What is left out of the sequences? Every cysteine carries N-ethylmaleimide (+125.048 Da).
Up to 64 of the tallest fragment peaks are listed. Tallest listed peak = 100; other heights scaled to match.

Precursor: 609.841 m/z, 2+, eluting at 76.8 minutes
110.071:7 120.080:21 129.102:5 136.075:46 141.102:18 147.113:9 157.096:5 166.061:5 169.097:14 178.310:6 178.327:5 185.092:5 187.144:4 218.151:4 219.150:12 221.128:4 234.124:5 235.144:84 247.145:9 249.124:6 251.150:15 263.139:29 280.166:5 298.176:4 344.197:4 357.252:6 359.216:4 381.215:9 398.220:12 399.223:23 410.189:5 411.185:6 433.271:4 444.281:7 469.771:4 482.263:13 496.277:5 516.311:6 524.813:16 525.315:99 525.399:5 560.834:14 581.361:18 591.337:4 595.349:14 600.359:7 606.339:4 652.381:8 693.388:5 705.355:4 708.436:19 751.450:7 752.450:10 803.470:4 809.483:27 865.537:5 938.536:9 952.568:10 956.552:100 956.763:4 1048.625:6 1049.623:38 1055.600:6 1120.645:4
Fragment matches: 147.11 = y1, 218.15 = y2, 381.22 = y3, 482.26 = y4, 595.35 = y5, 298.18 = y5^2, 708.44 = y6, 809.48 = y7, 956.55 = y8, 1055.60 = y9, 263.14 = b2, 129.10 = y1-H2O, 938.54 = y8-H2O, 469.77 = y8-H2O^2, 606.34 = b5-H2O, 235.14 = a2, 219.15 = internal VF-CO, 221.13 = internal FT-CO, 247.15 = internal VF, 249.12 = internal FT, 120.08 = Imm-F, 136.08 = Imm-Y
Assignment: YVFTILTYAK [near certain]
Molecular formula: C61H91N11O15; Intensity explained: 50%; Backbone bonds with an ion: 9 of 9; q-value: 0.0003; Neutral mass: 1217.667 Da; Order taken from the database: none

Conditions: Organisms in this study: Yarrowia lipolytica and Rhodotorula toruloides. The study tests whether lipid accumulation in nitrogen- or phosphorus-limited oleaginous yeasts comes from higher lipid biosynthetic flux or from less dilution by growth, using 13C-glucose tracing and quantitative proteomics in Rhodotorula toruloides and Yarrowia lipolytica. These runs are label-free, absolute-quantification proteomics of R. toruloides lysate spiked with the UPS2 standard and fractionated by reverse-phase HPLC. Sample conditions: strain: IFO0880; material: cells; method: label-free data-dependent acquisition, Orbitrap Fusion Lumos. Protease: trypsin. The method of fragmentation was HCD.